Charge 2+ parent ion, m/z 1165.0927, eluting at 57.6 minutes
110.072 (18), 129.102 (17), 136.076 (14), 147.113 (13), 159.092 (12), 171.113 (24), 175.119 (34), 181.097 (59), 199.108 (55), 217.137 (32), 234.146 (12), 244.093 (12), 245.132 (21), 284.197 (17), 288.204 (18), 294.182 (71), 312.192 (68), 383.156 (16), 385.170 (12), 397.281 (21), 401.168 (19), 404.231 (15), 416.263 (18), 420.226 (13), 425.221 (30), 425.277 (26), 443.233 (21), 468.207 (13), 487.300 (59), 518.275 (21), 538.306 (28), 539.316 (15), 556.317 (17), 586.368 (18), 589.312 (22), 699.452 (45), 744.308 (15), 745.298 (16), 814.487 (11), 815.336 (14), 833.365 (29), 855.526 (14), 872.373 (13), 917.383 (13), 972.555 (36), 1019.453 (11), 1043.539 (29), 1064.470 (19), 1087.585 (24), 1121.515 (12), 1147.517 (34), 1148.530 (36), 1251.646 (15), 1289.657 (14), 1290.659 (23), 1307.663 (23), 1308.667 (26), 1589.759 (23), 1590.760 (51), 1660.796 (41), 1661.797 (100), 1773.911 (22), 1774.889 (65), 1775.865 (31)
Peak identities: 175.119 y1, 288.204 y2, 416.263 y3, 487.300 y4, 586.368 y5, 699.452 y6, 814.487 y7, 972.555 y9, 1087.585 y10, 1307.663 y12, 1589.759 y15, 1660.796 y16, 245.132 b2, 443.233 b4, 556.317 b5, 1289.657 y12-H2O, 425.221 b4-H2O, 538.306 b5-H2O, 217.137 a2, 284.197 int(LVA), 294.182 int(LPT-H2O), 312.192 int(LPT), 425.277 int(LPTI), 136.076 imm. Y, 1308.667 y12 isotope
What it could be:
#1 MLPTIIAD(-h2o)NAGYDSADLVAQLR	85%
Modifications: dehydration on D8
Calculated mass: 2328.1784 Da
Error: -3.2 ppm
Protein's organism: Homo sapiens
Precursor neutral mass: 2328.171 Da
Order not fixed by the main ion series: M1-L2, P3-T4, D8-A10, G11-Y12, S14-A15

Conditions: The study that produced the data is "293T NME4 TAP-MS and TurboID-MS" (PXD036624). Taxonomy: Homo sapiens. Experimental condition: strain: HEK293T; material: cells; treatment: bait: NME4. Protease for the digest: trypsin. For these measurements the instrument was Q Exactive HF and fragmentation was done by HCD.